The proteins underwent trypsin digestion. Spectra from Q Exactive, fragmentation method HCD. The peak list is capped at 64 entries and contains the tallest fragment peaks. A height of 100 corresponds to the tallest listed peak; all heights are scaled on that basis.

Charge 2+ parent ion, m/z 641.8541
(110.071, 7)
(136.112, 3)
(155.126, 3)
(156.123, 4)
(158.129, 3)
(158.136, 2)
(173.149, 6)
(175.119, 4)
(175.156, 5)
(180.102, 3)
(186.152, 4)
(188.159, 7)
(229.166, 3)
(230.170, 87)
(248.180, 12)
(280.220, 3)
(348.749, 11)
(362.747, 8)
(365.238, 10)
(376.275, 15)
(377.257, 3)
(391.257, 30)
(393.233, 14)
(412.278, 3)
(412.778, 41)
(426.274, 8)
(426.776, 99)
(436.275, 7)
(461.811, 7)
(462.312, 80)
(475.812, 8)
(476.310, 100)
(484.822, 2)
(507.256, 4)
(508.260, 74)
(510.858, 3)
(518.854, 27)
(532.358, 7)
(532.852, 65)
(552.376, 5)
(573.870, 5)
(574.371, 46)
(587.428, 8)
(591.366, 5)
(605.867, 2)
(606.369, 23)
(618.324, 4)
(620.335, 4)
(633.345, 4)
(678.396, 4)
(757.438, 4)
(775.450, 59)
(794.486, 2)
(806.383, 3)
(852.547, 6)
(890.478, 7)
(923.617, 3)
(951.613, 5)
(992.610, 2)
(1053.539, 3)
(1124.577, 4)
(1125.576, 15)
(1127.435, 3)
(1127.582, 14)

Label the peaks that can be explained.
376.275: y1
591.366: y3
678.396: y4
775.450: y5
890.478: y6
393.233: b1
508.260: b2
806.383: b5
757.438: y5-18
365.238: a1
633.345: precursor-17^2
230.170: cleaved tag

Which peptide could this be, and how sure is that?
{"(tmt)-YDPSNTK(tmt)": "99%"}

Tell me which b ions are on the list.
b1, b2 and b5.

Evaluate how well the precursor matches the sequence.
Expected m/z 641.8558; deviation -2.7 ppm.